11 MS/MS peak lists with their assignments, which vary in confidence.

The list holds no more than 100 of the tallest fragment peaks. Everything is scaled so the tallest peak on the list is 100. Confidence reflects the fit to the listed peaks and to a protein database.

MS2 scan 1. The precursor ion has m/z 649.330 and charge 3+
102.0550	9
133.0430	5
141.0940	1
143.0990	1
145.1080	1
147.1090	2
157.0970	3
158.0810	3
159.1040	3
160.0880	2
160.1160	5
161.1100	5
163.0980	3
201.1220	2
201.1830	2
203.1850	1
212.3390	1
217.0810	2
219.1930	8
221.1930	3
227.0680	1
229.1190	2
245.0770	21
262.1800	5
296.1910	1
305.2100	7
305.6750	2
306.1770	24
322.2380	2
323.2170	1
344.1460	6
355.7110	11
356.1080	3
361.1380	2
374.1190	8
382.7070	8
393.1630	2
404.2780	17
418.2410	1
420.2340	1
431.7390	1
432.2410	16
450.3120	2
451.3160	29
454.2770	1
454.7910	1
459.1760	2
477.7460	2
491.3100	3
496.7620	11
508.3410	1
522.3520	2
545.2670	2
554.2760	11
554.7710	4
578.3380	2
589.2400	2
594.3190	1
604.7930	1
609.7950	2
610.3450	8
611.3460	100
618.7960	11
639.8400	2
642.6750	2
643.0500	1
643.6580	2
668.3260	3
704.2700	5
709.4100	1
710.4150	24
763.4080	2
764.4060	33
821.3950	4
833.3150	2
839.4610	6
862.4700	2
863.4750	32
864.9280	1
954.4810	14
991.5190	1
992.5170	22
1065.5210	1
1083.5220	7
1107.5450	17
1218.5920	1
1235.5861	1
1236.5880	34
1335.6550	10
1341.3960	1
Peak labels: 451.3160 = y1+; 611.3460 = y2+; 306.1770 = y2++; 710.4150 = y3+; 355.7110 = y3++; 839.4610 = y4+; 420.2340 = y4++; 954.4810 = y5+; 477.7460 = y5++; 1083.5220 = y6+; 404.2780 = b1+; 491.3100 = b2+; 578.3380 = b3+; 764.4060 = b5+; 863.4750 = b6+; 992.5170 = b7+; 1107.5450 = b8+; 1236.5880 = b9+; 1335.6550 = b10+; 594.3190 = y2-NH3+; 1065.5210 = y6-H2O+; 643.6580 = parent-NH3+++; 201.1220 = int VE-CO; 217.0810 = int ED-CO; 229.1190 = int VE; 245.0770 = int ED; 344.1460 = int DVE; 356.1080 = int EDQ(deam)-H2O; 374.1190 = int EDQ(deam); 102.0550 = immonium E; 133.0430 = immonium C(cam); 305.2100 = cleaved tag
ID: (itraq8)-VSSADVEDQ(deam)VC(cam)K(itraq8)
Confidence: firm, 99%
Modifications: an iTRAQ 8-plex tag on the N-terminus, deamidation on Q9, carbamidomethylation on C11 and an iTRAQ 8-plex tag on K12 | Chemical formula: C67[13C]14H136N20[15N]2O30S | Intensity explained: 72% | Backbone bonds with an ion: 10 of 11 | From protein: Small ribosomal subunit protein uS15 N-terminal domain-containing protein (PTTT1_LOCUS1307, A0A8J9SX59)

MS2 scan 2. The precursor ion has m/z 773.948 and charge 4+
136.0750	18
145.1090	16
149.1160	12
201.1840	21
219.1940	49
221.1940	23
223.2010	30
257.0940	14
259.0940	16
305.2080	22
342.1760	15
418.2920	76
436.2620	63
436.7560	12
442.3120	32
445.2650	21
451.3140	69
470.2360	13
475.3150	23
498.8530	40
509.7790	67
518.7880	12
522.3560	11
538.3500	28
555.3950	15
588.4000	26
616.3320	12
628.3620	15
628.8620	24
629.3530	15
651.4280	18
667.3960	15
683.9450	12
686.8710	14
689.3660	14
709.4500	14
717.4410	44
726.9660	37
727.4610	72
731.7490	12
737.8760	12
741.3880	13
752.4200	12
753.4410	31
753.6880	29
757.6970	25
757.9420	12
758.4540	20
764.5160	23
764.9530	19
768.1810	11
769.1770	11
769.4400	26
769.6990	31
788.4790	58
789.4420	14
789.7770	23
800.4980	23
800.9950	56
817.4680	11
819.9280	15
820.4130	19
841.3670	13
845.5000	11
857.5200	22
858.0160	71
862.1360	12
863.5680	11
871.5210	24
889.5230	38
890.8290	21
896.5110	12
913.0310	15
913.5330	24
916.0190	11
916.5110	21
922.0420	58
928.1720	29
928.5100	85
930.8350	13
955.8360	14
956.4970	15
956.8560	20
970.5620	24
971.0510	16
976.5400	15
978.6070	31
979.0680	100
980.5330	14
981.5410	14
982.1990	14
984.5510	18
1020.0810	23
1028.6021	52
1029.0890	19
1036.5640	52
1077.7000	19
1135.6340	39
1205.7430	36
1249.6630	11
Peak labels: 451.3140 = y1+; 442.3120 = y2++; 498.8530 = y3++; 555.3950 = y4++; 683.9450 = y6++; 727.4610 = y7++; 800.9950 = y8++; 858.0160 = y9++; 922.0420 = y10++; 979.0680 = y11++; 1028.6021 = y12++; 418.2920 = b1+; 475.3150 = b2+; 588.4000 = b3+; 717.4410 = b4+; 788.4790 = b5+; 889.5230 = b6+; 1036.5640 = b7+; 1135.6340 = b8+; 1249.6630 = b9+; 913.0310 = y10-H2O++; 913.5330 = y10-NH3++; 970.5620 = y11-NH3++; 1020.0810 = y12-NH3++; 871.5210 = b6-H2O+; 757.6970 = parent-CH4SO++++; 769.4400 = parent-NH3++++; 342.1760 = int VNQ; 757.9420 = parent-CH4SO++++ iso1
ID: (itraq8)-LGLEATM(ox)VNQNFSQQ(deam)ILK(itraq8)K(itraq8) with an M+1 precursor
Confidence: tentative, 40%
Other candidates: (itraq8)-LGLEATM(ox)VNQNFSQ(deam)QILK(itraq8)K(itraq8) with an M+1 precursor (speculative, 30%); (itraq8)-LGLEATM(ox)VNQN(deam)FSQQILK(itraq8)K(itraq8) with an M+1 precursor (speculative, 15%)
From protein: Eukaryotic translation initiation factor 3 subunit D (PTTT1_LOCUS9640, A0A8J9S1W0)

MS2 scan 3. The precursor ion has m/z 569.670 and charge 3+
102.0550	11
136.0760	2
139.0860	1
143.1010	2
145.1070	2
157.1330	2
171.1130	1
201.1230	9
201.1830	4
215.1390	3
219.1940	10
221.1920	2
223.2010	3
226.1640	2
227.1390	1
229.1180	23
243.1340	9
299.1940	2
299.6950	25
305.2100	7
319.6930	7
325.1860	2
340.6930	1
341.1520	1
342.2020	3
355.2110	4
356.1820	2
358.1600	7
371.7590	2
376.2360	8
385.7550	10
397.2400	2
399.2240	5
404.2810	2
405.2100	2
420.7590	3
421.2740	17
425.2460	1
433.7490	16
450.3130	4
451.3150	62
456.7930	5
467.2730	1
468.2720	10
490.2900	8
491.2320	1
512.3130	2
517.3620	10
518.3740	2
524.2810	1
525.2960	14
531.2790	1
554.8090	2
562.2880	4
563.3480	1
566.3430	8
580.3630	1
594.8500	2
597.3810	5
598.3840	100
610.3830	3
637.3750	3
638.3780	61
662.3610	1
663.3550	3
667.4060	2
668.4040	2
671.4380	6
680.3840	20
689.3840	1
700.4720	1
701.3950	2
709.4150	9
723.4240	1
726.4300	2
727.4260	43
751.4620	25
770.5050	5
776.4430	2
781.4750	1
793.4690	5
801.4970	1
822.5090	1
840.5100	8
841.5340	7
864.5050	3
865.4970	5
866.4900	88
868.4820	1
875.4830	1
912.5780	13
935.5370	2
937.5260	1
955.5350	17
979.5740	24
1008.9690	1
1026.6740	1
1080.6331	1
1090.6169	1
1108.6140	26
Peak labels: 451.3150 = y1+; 226.1640 = y1++; 598.3840 = y2+; 299.6950 = y2++; 727.4260 = y3+; 840.5100 = y4+; 420.7590 = y4++; 955.5350 = y5+; 468.2720 = b1+; 525.2960 = b2+; 638.3780 = b3+; 751.4620 = b4+; 866.4900 = b5+; 979.5740 = b6+; 1108.6140 = b7+; 709.4150 = y3-H2O+; 355.2110 = y3-H2O++; 937.5260 = y5-H2O+; 610.3830 = a3+; 171.1130 = int GL; 201.1230 = int ID-CO; 215.1390 = int LE-CO; 229.1180 = int ID; 243.1340 = int LE; 342.2020 = int LID; 358.1600 = int DLE; 399.2240 = int GLID; 102.0550 = immonium E; 136.0760 = immonium Y; 305.2100 = cleaved tag
ID: (itraq8)-YGLIDLEFK(itraq8) with an M+1 precursor
Confidence: firm, 99%
Modifications: an iTRAQ 8-plex tag on the N-terminus and an iTRAQ 8-plex tag on K9 | Chemical formula: C67[13C]14H128N16[15N]2O21 | Intensity explained: 70% | Backbone bonds with an ion: 8 of 8 | From protein: ADF-H domain-containing protein (PTTT1_LOCUS20710, A0A8J9S638)

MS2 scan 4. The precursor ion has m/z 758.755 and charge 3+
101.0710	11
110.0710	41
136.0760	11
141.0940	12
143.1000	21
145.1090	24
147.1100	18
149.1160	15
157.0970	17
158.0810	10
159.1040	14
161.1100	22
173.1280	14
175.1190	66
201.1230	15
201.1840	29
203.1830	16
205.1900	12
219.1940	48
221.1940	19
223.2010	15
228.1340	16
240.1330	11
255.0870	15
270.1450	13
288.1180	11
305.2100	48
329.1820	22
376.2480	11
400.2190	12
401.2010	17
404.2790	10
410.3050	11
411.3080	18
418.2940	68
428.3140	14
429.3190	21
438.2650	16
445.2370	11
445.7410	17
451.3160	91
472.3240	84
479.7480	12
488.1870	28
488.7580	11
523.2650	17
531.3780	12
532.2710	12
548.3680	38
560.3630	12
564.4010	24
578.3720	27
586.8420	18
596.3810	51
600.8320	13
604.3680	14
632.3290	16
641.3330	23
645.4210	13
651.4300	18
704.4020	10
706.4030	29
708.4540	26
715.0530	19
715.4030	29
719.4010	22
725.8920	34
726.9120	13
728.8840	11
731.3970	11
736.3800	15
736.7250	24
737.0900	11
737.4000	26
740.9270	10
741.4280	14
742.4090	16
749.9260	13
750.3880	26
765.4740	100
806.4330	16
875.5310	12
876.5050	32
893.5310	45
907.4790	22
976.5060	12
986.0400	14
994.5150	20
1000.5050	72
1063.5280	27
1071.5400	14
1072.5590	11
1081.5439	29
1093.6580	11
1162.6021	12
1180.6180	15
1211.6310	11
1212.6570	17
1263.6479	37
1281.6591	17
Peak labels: 451.3160 = y1+; 564.4010 = y2+; 651.4300 = y3+; 708.4540 = y4+; 765.4740 = y5+; 893.5310 = y6+; 1093.6580 = y8+; 418.2940 = b1+; 604.3680 = b2+; 719.4010 = b3+; 806.4330 = b4+; 907.4790 = b5+; 994.5150 = b6+; 1081.5439 = b7+; 1180.6180 = b8+; 1281.6591 = b9+; 875.5310 = y6-H2O+; 876.5050 = y6-NH3+; 438.2650 = y6-H2O++; 976.5060 = b6-H2O+; 1063.5280 = b7-H2O+; 1162.6021 = b8-H2O+; 1263.6479 = b9-H2O+; 329.1820 = int TVQ; 101.0710 = immonium Q; 305.2100 = cleaved tag
ID: (itraq8)-IWDSTSSVTVQGGSLK(itraq8) with an M+1 precursor
Confidence: firm, 99%
Modifications: an iTRAQ 8-plex tag on the N-terminus and an iTRAQ 8-plex tag on K16 | Chemical formula: C86[13C]14H165N25[15N]2O32 | Intensity explained: 34% | Backbone bonds with an ion: 15 of 15 | From protein: Uncharacterized protein (PTTT1_LOCUS37588, A0A8J9X4X0)

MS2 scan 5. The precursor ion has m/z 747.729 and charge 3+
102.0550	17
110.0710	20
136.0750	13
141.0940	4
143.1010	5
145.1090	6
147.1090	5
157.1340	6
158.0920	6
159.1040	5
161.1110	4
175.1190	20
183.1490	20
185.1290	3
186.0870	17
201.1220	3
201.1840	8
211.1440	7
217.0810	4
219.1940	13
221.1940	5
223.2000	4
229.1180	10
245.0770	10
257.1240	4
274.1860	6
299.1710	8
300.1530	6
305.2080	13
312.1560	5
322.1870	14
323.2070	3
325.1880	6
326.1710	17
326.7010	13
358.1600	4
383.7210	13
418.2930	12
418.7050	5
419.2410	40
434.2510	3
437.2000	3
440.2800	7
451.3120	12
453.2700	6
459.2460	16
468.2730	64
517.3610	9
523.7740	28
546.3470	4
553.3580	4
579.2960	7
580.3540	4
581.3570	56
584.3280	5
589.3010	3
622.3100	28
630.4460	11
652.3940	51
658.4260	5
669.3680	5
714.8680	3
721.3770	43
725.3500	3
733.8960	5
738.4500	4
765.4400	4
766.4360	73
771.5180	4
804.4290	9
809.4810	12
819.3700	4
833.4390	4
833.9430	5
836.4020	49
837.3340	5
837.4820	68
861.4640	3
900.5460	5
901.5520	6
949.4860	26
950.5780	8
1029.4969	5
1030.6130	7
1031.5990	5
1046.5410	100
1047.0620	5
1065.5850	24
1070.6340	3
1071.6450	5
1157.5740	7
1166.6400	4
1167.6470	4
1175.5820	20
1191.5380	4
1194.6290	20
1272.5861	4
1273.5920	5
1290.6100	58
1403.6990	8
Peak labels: 175.1190 = y1+; 322.1870 = y2+; 459.2460 = y3+; 622.3100 = y4+; 721.3770 = y5+; 836.4020 = y6+; 418.7050 = y6++; 949.4860 = y7+; 1046.5410 = y8+; 523.7740 = y8++; 1175.5820 = y9+; 1290.6100 = y10+; 1403.6990 = y11+; 468.2730 = b1+; 581.3570 = b2+; 652.3940 = b3+; 766.4360 = b4+; 837.4820 = b5+; 1065.5850 = b7+; 1194.6290 = b8+; 158.0920 = y1-NH3+; 819.3700 = y6-NH3+; 1157.5740 = y9-H2O+; 579.2960 = y9-H2O++; 1272.5861 = y10-H2O+; 1273.5920 = y10-NH3+; 440.2800 = a1+; 553.3580 = a2+; 809.4810 = a5+; 1166.6400 = a8+; 157.1340 = int IA-CO; 183.1490 = int PL-CO; 185.1290 = int IA; 186.0870 = int AN; 201.1220 = int ID-CO; 211.1440 = int PL; 217.0810 = int DE-CO; 229.1180 = int ID; 245.0770 = int DE; 257.1240 = int ANA; 299.1710 = int IAN; 300.1530 = int AID; 326.1710 = int PLD; 358.1600 = int IDE; 102.0550 = immonium E; 110.0710 = immonium H; 136.0750 = immonium Y; 1167.6470 = a8+ iso1
ID: (itraq8)-YIANAIDEPLDVYHFR with an M+1 precursor
Confidence: firm, 99%
Modifications: an iTRAQ 8-plex tag on the N-terminus | Chemical formula: C97[13C]7H154N25[15N]O29 | Intensity explained: 74% | Backbone bonds with an ion: 15 of 15 | From protein: Heat shock protein 90 (PTTT1_LOCUS43166, A0A8J9X8K3)

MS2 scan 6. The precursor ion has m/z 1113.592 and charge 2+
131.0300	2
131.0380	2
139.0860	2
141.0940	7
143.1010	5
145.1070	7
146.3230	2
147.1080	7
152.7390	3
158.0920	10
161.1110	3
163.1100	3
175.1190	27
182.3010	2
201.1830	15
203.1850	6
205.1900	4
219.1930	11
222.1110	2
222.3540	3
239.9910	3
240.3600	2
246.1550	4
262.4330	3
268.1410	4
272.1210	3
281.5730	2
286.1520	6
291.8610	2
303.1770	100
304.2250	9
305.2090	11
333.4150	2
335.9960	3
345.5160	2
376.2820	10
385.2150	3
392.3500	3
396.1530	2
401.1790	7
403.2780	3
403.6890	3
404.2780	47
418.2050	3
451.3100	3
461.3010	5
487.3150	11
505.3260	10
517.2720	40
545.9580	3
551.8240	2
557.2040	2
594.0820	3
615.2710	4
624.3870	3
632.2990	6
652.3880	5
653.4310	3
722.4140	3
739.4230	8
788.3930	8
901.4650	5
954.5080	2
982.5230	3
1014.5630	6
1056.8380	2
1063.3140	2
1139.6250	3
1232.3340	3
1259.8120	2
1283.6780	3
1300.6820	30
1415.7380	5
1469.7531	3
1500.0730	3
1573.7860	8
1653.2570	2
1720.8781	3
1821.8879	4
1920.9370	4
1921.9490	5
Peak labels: 175.1190 = y1+; 246.1550 = y2+; 303.1770 = y3+; 418.2050 = y4+; 517.2720 = y5+; 632.2990 = y6+; 788.3930 = y8+; 901.4650 = y9+; 1014.5630 = y10+; 1300.6820 = y13+; 1415.7380 = y14+; 1573.7860 = y16+; 1720.8781 = y17+; 1821.8879 = y18+; 404.2780 = b1+; 505.3260 = b2+; 652.3880 = b3+; 739.4230 = b4+; 982.5230 = b7+; 158.0920 = y1-NH3+; 286.1520 = y3-NH3+; 401.1790 = y4-NH3+; 615.2710 = y6-NH3+; 1283.6780 = y13-NH3+; 487.3150 = b2-H2O+; 376.2820 = a1+; 272.1210 = int GVD
ID: (itraq8)-VTFSADGTQLLGVDVDGAR with an M+1 precursor
Confidence: firm, 99%
Modifications: an iTRAQ 8-plex tag on the N-terminus | Chemical formula: C89[13C]7H157N26[15N]O33 | Intensity explained: 65% | Backbone bonds with an ion: 16 of 18 | From protein: Uncharacterized protein (PTTT1_LOCUS2412, A0A8J9RY79)

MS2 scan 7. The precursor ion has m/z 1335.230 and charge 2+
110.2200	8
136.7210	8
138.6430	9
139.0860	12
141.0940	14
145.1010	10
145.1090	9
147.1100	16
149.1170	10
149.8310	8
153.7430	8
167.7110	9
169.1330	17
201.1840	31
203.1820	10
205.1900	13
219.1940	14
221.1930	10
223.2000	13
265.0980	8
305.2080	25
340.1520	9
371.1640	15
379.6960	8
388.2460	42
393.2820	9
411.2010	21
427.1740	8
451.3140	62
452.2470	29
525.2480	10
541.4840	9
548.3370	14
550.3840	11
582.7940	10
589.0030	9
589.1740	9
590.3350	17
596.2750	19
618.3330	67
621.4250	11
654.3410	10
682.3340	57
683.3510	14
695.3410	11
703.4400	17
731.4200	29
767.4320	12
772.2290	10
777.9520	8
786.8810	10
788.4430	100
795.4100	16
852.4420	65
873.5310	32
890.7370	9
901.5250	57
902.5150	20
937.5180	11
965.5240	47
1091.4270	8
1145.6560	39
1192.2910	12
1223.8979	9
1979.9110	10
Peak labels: 451.3140 = y1+; 550.3840 = y2+; 621.4250 = y3+; 1145.6560 = y9+; 937.5180 = y16++; 452.2470 = b1+; 682.3340 = b3+; 795.4100 = b4+; 852.4420 = b5+; 965.5240 = b6+; 618.3330 = b3-CH4SO+; 731.4200 = b4-CH4SO+; 788.4430 = b5-CH4SO+; 901.5250 = b6-CH4SO+; 654.3410 = a3+; 371.1640 = int ANAN
ID: (itraq8)-M(ox)TELGIPVFNTPGANANAVK(itraq8) with an M+1 precursor
Confidence: tentative, 60%
Other candidates: (itraq8)-M(ox)TEIGIPVFNTPGANANAVK(itraq8) with an M+1 precursor (speculative, 25%)
Leucine and isoleucine cannot be told apart here.

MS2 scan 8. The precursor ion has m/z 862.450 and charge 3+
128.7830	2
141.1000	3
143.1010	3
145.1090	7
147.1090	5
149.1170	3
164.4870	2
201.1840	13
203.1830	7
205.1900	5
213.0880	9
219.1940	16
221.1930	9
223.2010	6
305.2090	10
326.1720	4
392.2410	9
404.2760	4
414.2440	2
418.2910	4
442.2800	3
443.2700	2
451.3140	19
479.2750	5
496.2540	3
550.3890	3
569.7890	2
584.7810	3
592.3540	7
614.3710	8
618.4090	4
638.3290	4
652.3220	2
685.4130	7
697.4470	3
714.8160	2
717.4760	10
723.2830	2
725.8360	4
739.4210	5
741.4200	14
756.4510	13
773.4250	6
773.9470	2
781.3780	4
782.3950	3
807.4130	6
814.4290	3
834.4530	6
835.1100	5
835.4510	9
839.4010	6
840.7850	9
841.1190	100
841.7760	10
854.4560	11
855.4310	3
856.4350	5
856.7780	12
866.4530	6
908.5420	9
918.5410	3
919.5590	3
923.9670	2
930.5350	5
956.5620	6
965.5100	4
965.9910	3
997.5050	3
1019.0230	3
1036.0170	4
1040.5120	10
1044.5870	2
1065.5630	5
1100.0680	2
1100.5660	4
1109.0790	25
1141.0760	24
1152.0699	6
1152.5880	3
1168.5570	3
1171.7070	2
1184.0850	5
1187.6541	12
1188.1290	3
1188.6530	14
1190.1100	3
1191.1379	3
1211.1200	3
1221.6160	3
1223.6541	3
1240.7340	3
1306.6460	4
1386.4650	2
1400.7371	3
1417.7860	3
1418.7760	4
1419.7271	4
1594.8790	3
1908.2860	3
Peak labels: nothing assigned
ID: not identified

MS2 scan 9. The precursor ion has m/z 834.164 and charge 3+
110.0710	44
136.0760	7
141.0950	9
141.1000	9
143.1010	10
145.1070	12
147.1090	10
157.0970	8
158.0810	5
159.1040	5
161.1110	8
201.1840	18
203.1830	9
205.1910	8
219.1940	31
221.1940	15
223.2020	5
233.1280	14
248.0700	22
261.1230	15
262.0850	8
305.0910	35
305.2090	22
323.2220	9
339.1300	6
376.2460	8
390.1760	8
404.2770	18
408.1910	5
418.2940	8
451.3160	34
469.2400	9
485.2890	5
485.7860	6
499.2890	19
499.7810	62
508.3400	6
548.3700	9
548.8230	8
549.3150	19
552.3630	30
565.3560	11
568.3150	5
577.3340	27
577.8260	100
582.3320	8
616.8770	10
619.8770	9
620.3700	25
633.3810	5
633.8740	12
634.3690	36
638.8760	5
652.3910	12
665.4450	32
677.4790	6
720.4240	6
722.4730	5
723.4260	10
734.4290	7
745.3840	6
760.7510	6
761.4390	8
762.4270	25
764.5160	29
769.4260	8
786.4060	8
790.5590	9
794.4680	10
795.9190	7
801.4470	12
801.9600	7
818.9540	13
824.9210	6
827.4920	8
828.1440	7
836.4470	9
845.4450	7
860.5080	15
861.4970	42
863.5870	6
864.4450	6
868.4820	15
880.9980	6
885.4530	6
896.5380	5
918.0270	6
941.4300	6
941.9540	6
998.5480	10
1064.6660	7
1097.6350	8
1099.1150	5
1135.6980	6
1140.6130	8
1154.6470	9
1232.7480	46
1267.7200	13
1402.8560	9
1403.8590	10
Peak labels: 451.3160 = y1+; 552.3630 = y2+; 665.4450 = y3+; 764.5160 = y4+; 863.5870 = y5+; 1064.6660 = y7+; 1135.6980 = y8+; 1232.7480 = y9+; 616.8770 = y9++; 1402.8560 = y11+; 404.2770 = b1+; 633.3810 = b4+; 762.4270 = b5+; 861.4970 = b6+; 998.5480 = b7+; 499.7810 = b7++; 1097.6350 = b8+; 549.3150 = b8++; 1154.6470 = b9+; 577.8260 = b9++; 1267.7200 = b10+; 634.3690 = b10++; 818.9540 = b14++; 868.4820 = b15++; 918.0270 = b16++; 734.4290 = a5+; 828.1440 = parent-NH3+++; 157.0970 = int VG; 469.2400 = int PASNV; 110.0710 = immonium H; 305.2090 = cleaved tag; 1403.8590 = y11+ iso1
ID: (itraq8)-VTGAQ(deam)VHVGIPASNVVITK(itraq8) with an M+1 precursor
Confidence: good, 90%
Modifications: an iTRAQ 8-plex tag on the N-terminus, deamidation on Q5 and an iTRAQ 8-plex tag on K19 | Chemical formula: C98[13C]14H191N29[15N]2O32 | Intensity explained: 51% | Backbone bonds with an ion: 15 of 18 | From protein: KOW domain-containing protein (PTTT1_LOCUS48903, A0A8J9TMB3)

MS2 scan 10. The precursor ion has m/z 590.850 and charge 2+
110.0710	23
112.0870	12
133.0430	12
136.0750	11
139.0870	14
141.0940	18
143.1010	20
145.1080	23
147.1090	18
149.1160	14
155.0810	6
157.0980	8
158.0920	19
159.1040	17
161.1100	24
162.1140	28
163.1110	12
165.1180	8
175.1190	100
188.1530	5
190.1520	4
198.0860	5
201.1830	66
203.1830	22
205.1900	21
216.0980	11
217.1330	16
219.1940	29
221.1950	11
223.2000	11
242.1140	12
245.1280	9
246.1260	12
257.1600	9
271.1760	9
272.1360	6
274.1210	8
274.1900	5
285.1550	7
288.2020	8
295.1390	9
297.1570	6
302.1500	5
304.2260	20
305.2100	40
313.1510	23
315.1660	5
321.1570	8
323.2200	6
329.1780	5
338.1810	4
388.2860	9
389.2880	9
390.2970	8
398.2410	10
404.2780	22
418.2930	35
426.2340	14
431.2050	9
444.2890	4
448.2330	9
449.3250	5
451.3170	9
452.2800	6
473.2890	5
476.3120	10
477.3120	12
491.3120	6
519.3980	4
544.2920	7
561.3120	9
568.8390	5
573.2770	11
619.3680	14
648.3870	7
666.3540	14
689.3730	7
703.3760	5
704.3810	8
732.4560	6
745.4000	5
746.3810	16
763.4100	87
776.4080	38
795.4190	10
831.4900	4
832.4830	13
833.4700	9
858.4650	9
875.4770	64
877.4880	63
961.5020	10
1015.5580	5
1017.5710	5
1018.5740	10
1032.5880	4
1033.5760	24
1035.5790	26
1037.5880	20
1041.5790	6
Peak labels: 175.1190 = y1+; 288.2020 = y2+; 448.2330 = y3+; 561.3120 = y4+; 689.3730 = y5+; 776.4080 = y6+; 404.2780 = b1+; 491.3120 = b2+; 619.3680 = b3+; 732.4560 = b4+; 158.0920 = y1-NH3+; 271.1760 = y2-NH3+; 431.2050 = y3-NH3+; 544.2920 = y4-NH3+; 112.0870 = immonium R-NH3; 133.0430 = immonium C(cam); 305.2100 = cleaved tag
ID: (itraq8)-VSQLC(cam)LR with an M+1 precursor
Confidence: firm, 99%
Modifications: an iTRAQ 8-plex tag on the N-terminus and carbamidomethylation on C5 | Chemical formula: C43[13C]7H90N15[15N]O14S | Intensity explained: 22% | Backbone bonds with an ion: 6 of 6 | From protein: TPR-like protein (PTTT1_LOCUS27119, A0A8J9SXT9)

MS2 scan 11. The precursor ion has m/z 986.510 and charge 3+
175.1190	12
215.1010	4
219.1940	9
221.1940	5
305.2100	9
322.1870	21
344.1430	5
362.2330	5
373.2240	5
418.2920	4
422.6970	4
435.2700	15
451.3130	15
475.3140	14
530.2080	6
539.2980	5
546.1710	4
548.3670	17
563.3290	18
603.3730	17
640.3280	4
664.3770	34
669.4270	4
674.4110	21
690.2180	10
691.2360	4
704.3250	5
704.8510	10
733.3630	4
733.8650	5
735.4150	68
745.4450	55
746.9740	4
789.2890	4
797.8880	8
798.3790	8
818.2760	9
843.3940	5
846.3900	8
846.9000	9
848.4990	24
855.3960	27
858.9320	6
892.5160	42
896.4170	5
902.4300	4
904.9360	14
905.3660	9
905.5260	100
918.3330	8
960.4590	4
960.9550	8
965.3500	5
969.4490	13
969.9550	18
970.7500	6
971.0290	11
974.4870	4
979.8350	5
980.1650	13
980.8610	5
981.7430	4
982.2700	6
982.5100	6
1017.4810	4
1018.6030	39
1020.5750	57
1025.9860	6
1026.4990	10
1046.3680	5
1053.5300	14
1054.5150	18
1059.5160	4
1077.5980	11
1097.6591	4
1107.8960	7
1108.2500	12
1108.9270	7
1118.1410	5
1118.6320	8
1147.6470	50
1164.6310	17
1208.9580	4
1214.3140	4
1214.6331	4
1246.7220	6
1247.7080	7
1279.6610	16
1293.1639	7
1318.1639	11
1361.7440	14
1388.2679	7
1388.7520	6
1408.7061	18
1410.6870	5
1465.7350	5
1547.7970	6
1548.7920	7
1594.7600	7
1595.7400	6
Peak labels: 175.1190 = y1+; 322.1870 = y2+; 435.2700 = y3+; 563.3290 = y4+; 664.3770 = y5+; 735.4150 = y6+; 848.4990 = y7+; 905.5260 = y8+; 1018.6030 = y9+; 1147.6470 = y10+; 1246.7220 = y11+; 1361.7440 = y12+; 1547.7970 = y14+; 362.2330 = b1+; 475.3140 = b2+; 603.3730 = b3+; 674.4110 = b4+; 745.4450 = b5+; 892.5160 = b6+; 1020.5750 = b7+; 1077.5980 = b8+; 1164.6310 = b9+; 1279.6610 = b10+; 1408.7061 = b11+; 1465.7350 = b12+; 1594.7600 = b13+; 979.8350 = parent-H2O+++; 980.1650 = parent-NH3+++; 215.1010 = int DV; 344.1430 = int EDV; 305.2100 = cleaved tag; 1548.7920 = y14+ iso1
ID: (itraq8)-GLQAAFQGSDEGEDVELGIATQIFR with an M+2 precursor
Confidence: firm, 99%
Modifications: an iTRAQ 8-plex tag on the N-terminus | Chemical formula: C122[13C]7H203N34[15N]O44 | Intensity explained: 59% | Backbone bonds with an ion: 24 of 24 | From protein: UBX domain-containing protein (PTTT1_LOCUS43786, A0A8J9TBN5)

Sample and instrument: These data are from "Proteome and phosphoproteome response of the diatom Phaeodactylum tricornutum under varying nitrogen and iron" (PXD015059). The biological material was derived from Phaeodactylum tricornutum. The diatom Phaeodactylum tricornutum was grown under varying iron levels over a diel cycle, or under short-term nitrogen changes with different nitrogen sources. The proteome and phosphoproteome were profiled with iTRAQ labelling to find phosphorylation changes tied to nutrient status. Digestion was done with trypsin. MS/MS acquired on LTQ Orbitrap Velos.